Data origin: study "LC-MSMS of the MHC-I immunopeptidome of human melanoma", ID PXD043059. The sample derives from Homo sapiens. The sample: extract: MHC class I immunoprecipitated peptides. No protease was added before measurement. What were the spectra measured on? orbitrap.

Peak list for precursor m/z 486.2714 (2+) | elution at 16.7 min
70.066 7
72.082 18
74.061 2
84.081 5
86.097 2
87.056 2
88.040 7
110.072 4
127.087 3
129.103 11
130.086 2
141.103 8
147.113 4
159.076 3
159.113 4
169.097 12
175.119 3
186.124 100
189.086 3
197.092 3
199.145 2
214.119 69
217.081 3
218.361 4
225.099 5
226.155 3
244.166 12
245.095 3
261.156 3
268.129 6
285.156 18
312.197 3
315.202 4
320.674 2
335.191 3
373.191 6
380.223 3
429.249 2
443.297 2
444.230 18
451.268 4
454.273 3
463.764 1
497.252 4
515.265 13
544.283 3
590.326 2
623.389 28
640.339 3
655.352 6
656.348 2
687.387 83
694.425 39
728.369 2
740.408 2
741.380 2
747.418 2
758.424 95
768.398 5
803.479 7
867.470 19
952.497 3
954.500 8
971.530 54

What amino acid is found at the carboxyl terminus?
Lysine, K.

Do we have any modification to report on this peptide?
Yes; oxidation on M5.

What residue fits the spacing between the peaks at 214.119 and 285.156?
A difference of 71.037 is observed; it matches alanine (A), residue mass 71.037.

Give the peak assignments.
147.11 y1 | 244.17 y2 | 315.20 y3 | 443.30 y4 | 687.39 y6 | 758.42 y7 | 429.25 y8^2+ | 214.12 b2 | 285.16 b3 | 728.37 b7 | 129.10 y1-H2O | 130.09 y1-NH3 | 226.16 y2-H2O | 623.39 y6-CH4SO | 694.43 y7-CH4SO | 197.09 b2-NH3 | 268.13 b3-NH3 | 87.06 a1 | 186.12 a2 | 454.27 precursor-CH4SO^2+ | 971.53 precursor | 141.10 int AP-CO | 169.10 int AP | 245.10 int PM[Oxidation] | 373.19 int PM[Oxidation]K | 444.23 int APM[Oxidation]K | 70.07 immonium P | 72.08 immonium V | 84.08 immonium K-NH3

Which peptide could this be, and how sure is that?
NVAPM[Oxidation]KAPK - 99%